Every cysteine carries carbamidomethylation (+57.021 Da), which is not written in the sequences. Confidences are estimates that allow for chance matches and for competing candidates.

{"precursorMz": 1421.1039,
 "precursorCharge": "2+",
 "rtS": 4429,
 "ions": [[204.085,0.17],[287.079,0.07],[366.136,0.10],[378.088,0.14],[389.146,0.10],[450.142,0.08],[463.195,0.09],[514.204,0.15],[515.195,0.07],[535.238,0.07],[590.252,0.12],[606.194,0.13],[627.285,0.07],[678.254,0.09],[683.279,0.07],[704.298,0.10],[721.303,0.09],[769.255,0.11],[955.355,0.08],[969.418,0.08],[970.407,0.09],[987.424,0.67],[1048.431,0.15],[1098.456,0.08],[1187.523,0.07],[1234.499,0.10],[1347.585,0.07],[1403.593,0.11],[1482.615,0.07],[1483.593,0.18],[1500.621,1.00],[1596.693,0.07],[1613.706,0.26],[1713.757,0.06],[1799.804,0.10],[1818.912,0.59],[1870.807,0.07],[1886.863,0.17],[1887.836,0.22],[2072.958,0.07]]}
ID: DLCGCYSVSSVLPGCAQPWNHGETF, 90%
PTMs: only the fixed ones; Molecular formula: C122H177N33O40S3; Calculated mass: 2840.1993 Da; Matched intensity: 64%; Backbone bonds with an ion: 10 of 24; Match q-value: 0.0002; Order taken from the database: D1-C3, G4-C5, S7-V8, S10-V11, P13-Q17, P18-W19, H21-F25
Peaks accounted for: 590.252 = y5 | 704.298 = y6 | 987.424 = y8 | 1500.621 = y13 | 1613.706 = y14 | 1799.804 = y16 | 1886.863 = y17 | 2072.958 = y19 | 389.146 = b3 | 606.194 = b5 | 769.255 = b6 | 955.355 = b8 | 969.418 = y8-H2O | 970.407 = y8-NH3 | 1098.456 = y9-NH3 | 1482.615 = y13-H2O | 1483.593 = y13-NH3 | 1596.693 = y14-NH3 | 378.088 = int CGC | 514.204 = int PGCAQ | 535.238 = int PWNH | 721.303 = int PWNHGE

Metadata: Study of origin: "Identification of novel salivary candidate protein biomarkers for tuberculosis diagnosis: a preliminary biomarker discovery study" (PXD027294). Sample origin: Homo sapiens. Conditions of this sample: material: saliva. Peptides were generated by digestion with trypsin. Instrument and fragmentation method: Q Exactive, HCD.